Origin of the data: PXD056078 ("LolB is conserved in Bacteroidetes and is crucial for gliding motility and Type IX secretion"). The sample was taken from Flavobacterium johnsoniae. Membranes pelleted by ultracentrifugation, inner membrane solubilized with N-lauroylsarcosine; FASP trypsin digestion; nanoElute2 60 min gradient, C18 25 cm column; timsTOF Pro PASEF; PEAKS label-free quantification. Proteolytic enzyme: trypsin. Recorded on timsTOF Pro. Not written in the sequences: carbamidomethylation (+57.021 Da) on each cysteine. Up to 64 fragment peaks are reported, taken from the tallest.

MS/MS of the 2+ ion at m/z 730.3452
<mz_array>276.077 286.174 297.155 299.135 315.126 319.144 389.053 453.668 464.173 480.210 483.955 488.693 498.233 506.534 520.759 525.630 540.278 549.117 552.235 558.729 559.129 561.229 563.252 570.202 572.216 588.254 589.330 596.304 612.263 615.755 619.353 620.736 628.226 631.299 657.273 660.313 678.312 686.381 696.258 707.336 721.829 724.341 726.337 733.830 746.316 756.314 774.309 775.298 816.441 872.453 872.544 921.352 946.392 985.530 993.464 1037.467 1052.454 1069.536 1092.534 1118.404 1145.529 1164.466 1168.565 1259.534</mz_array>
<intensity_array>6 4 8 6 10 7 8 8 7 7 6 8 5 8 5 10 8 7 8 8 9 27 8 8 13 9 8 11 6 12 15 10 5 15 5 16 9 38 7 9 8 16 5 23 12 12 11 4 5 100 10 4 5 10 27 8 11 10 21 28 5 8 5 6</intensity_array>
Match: AENCIGEPAQTAAK
Confidence: 0.75
Interpreted peaks: 297.155 -> internal PAQ | 315.126 -> b3 | 540.278 -> internal PAQTAA | 588.254 -> b5 | 589.330 -> y6 | 686.381 -> y7 | 721.829 -> precursor-NH3 2+ | 746.316 -> a7 | 774.309 -> b7 | 872.453 -> y9 | 985.530 -> y10 | 1052.454 -> b10-H2O